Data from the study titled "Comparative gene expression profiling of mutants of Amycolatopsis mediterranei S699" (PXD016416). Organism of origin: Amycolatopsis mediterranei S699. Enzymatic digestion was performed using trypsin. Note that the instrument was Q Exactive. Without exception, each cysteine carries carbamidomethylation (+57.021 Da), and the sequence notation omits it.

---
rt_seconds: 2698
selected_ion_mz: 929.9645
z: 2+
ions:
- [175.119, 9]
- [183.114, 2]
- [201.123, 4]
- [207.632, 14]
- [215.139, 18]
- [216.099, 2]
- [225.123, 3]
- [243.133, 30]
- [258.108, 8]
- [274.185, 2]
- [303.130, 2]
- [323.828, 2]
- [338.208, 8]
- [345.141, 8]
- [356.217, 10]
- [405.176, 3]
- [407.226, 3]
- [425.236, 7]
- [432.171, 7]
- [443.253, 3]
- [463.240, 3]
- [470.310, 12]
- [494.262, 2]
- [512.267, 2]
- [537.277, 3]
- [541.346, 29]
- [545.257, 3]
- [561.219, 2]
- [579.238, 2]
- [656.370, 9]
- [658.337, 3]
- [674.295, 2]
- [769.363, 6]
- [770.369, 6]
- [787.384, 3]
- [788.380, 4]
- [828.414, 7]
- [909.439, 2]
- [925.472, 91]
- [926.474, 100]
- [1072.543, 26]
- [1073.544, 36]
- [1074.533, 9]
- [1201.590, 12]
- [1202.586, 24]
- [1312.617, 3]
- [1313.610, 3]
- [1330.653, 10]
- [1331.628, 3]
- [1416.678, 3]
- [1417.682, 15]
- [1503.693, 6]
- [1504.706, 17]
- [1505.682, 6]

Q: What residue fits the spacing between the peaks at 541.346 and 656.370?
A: Measured gap 115.024 versus residue mass 115.027: a match to aspartate (D).

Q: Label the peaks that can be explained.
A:
175.12: y_1
183.11: int. LS-H2O
201.12: int. LS
215.14: a_2
216.10: int. SQ
225.12: b_2-H2O
243.13: b_2
258.11: int. QE
274.19: y_2
303.13: int. SSQ
338.21: b_3-H2O
345.14: int. SQE
356.22: b_3
405.18: int. QEF
425.24: b_4-H2O
432.17: int. SSQE
443.25: b_4
463.24: y_9++
470.31: y_4
512.27: b_5-H2O
541.35: y_5
656.37: y_6
658.34: b_6
769.36: b_7-H2O
787.38: b_7
828.41: y_8
925.47: y_9
926.47: y_9 isotope
1072.54: y_10
1201.59: y_11
1312.62: y_12-NH3
1313.61: y_12-NH3 isotope
1416.68: y_13
1503.69: y_14

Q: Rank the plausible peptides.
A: ELLSSQEFPGDDAPVVR
Assignment confidence: 0.99
Alternative assignments: none close